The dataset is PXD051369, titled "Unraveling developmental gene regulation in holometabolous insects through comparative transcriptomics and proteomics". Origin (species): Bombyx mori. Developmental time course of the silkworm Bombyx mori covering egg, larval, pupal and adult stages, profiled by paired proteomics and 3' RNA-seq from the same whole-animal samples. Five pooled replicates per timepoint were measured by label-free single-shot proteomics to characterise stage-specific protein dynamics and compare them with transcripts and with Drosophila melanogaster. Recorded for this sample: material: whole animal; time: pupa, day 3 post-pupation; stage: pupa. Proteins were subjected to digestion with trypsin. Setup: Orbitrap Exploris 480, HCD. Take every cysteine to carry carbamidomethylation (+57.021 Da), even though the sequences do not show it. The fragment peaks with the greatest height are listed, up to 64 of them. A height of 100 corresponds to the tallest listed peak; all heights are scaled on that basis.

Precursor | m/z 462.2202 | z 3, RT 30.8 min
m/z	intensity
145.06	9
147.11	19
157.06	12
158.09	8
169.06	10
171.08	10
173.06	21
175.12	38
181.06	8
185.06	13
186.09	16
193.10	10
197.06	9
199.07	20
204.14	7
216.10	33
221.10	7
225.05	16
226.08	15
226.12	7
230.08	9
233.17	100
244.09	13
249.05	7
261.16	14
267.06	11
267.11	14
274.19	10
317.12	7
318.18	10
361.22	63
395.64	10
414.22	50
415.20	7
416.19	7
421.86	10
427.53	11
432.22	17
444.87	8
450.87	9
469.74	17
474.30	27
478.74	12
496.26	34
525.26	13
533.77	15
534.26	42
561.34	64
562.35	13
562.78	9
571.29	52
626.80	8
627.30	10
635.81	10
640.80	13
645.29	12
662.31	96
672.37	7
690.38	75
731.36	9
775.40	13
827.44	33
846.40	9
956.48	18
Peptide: NEGQEHESLSVR
Confidence in the match: near certain
Lower-ranked matches: nothing close
Mods: none | Molecular formula: C55H89N19O23 | Monoisotopic mass: 1383.6379 Da | Explained intensity: 51% | Bond coverage: 10 of 11 | Order not fixed by the main ion series: G3-Q4
Peaks accounted for: 690.38 (y6); 561.34 (y5); 361.22 (y3); 571.29 (y10^2); 414.22 (y7^2); 534.26 (y9-17^2); 175.12 (y1); 216.10 (a2); 827.44 (y7); 474.30 (y4); 956.48 (y8); 469.74 (y8-18^2); 186.09 (int GQ); 226.08 (b2-18); 533.77 (y9-18^2); 267.11 (int EH); 244.09 (b2); 478.74 (y8^2); 274.19 (y2); 635.81 (y11^2); 627.30 (y11-18^2 isotope); 626.80 (y11-18^2); 158.09 (y1-17); 672.37 (y6-18)